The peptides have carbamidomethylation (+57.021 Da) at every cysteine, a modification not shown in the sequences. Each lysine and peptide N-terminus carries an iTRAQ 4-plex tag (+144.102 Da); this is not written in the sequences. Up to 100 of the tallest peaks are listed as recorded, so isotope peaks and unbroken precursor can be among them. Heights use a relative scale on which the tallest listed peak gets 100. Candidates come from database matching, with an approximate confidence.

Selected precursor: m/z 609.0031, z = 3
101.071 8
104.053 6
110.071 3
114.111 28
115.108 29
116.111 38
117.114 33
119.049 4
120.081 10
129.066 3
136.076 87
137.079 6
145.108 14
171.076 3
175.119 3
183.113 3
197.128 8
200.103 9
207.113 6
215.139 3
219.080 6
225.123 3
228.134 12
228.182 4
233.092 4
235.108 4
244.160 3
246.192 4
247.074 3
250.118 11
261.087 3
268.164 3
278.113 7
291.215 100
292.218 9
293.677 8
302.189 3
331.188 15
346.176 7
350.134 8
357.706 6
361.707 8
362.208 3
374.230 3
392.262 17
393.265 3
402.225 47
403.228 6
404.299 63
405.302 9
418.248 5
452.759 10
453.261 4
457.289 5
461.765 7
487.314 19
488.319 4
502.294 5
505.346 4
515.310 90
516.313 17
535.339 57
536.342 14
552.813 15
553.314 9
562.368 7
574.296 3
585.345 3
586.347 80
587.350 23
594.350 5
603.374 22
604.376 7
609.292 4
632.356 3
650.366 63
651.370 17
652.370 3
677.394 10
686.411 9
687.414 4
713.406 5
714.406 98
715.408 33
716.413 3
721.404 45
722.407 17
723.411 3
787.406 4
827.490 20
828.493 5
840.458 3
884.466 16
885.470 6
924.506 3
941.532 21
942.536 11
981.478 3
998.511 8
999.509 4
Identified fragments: 101.071 (imm Q), 104.053 (imm M), 114.111 (reporter), 115.108 (reporter), 116.111 (reporter), 117.114 (reporter), 136.076 (imm Y), 137.079 (imm Y M+1), 145.108 (cleaved tag), 200.103 (internal-AQ), 207.113 (internal-YA-CO), 219.080 (internal-DM-CO), 228.134 (internal-LN), 235.108 (internal-YA), 247.074 (internal-DM), 250.118 (internal-NY-CO), 278.113 (internal-NY), 291.215 (y1), 292.218 (y1 M+1), 331.188 (b1), 350.134 (internal-YAD), 374.230 (a2), 402.225 (b2), 403.228 (b2 M+1), 404.299 (y2), 405.302 (y2 M+1), 487.314 (a3), 488.319 (a3 M+1), 515.310 (b3), 516.313 (b3 M+1), 535.339 (y3), 536.342 (y3 M+1), 586.347 (b4), 587.350 (b4 M+1), 632.356 (y4-H2O), 650.366 (y4), 651.370 (y4 M+1), 652.370 (y4 M+2), 686.411 (a5), 687.414 (a5 M+1), 714.406 (b5), 715.408 (b5 M+1), 716.413 (b5 M+2), 721.404 (y5), 722.407 (y5 M+1), 723.411 (y5 M+2), 827.490 (b6), 828.493 (b6 M+1), 884.466 (y6), 885.470 (y6 M+1), 924.506 (b7-NH3), 941.532 (b7), 942.536 (b7 M+1), 981.478 (y7-NH3), 998.511 (y7), 999.509 (y7 M+1)
What it could be:
#1 WAIAQLNYADMLK (99%)
Error: +1.5 ppm | Matched intensity: 83% | Backbone bonds with an ion: 12 of 12 | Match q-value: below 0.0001 | Protein: Cytoplasmic dynein 1 heavy chain 1 (Dync1h1, Q9JHU4) | Protein positions: 3393-3405 | Species: Mus musculus | Neutral mass: 1823.987 Da | Residues the ladder does not order: none

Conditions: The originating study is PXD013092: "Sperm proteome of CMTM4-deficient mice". Source organism: Mus musculus. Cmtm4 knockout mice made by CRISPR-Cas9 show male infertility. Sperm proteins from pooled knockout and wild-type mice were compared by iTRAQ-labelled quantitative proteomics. Conditions of this sample: material: sperm; itraq mix: Cmtm4 knockout and wild type. Digest: trypsin. Mass spectrometer: Q Exactive.